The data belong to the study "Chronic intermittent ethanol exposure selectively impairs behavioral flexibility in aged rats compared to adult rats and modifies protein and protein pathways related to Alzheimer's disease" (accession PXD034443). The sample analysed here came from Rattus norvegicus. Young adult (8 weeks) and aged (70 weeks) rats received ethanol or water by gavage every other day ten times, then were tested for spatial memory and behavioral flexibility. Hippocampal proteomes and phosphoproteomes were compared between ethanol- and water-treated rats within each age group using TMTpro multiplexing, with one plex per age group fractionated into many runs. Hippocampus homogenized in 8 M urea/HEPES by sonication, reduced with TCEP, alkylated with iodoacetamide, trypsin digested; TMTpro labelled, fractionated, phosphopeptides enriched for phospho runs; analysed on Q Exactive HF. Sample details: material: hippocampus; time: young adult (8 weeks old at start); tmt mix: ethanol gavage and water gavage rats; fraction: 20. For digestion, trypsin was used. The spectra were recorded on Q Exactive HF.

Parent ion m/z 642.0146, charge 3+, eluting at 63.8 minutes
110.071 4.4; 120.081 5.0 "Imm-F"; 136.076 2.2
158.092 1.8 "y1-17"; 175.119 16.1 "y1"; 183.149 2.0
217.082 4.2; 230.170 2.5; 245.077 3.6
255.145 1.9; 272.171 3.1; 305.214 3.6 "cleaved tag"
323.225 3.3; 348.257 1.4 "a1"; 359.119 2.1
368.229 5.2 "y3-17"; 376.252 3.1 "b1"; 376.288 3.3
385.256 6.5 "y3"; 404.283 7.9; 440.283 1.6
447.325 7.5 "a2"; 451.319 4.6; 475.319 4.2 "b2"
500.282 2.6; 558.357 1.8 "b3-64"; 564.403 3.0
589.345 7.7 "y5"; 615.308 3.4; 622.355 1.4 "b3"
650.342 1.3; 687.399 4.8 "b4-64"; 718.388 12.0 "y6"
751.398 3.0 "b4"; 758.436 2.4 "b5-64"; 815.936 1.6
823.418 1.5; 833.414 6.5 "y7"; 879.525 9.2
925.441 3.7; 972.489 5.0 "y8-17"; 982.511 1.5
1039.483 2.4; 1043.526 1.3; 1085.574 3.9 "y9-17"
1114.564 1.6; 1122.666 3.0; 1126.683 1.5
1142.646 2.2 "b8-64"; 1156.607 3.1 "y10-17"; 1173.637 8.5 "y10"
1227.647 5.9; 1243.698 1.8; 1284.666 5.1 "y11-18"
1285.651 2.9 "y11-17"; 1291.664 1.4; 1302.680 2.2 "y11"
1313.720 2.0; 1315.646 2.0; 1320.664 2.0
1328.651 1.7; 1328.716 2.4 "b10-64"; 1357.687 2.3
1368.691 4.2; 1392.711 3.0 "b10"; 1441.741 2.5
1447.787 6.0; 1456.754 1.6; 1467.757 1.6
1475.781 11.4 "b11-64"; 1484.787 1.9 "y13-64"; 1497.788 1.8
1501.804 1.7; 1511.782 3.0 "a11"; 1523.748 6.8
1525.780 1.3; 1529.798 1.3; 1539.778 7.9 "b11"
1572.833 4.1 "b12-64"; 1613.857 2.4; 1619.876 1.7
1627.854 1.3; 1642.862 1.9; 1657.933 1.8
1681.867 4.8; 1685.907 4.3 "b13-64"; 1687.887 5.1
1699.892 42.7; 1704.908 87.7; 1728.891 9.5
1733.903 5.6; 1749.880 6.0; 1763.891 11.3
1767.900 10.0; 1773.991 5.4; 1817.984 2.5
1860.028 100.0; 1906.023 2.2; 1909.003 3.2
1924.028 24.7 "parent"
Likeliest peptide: [+304.2071]-AVM[+15.9949]EALRDEGFPIR (secure, 98%)
Modified residues: a TMTpro tag on the N-terminus and oxidation on M3; Error: +0.6 ppm; Explained intensity: 30%; Backbone bonds with an ion: 10 of 13; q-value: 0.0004; From protein: Leucine-rich PPR motif-containing protein, mitochondrial (Lrpprc, Q5SGE0); Protein positions: 424-437; Organism: Rattus norvegicus; Residues whose order the peaks leave open: A5-R7, P12-I13